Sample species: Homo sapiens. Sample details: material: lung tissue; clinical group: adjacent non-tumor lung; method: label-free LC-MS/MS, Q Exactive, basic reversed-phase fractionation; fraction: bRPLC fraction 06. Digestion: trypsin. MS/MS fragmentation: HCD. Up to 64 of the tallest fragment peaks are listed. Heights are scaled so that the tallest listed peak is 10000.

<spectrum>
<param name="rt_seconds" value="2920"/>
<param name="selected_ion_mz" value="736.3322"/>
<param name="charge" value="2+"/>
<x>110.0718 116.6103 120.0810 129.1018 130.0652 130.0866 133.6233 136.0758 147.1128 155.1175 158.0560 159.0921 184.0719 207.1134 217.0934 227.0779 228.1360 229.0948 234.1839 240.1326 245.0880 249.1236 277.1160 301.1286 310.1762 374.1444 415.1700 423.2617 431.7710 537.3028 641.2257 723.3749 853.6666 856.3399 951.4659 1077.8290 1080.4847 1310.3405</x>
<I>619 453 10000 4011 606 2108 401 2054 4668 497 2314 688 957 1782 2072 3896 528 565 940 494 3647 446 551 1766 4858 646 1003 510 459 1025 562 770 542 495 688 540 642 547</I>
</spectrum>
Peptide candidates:
- (carb)-GGSFENNWNIYK [0.99]
Mods: carbamylation on the N-terminus
Precursor error: -2.0 ppm
Share of listed intensity explained: 81%
Cleavages seen: 7 of 11
Taxon: Homo sapiens
Residues the ladder does not order: G1-G2, F4-E5, N6-W8
Peak labels: imm F at 120.0810; y1-H2O at 129.1018; y1-NH3 at 130.0866; imm Y at 136.0758; y1 at 147.1128; b2 at 158.0560; imm W at 159.0921; a3 at 217.0934; b3-H2O at 227.0779; int NI at 228.1360; int NN at 229.0948; b3 at 245.0880; int FE-CO at 249.1236; int FE at 277.1160; int NW at 301.1286; y2 at 310.1762; b4-H2O at 374.1444; int NNW at 415.1700; y3 at 423.2617; y4 at 537.3028; y7 at 951.4659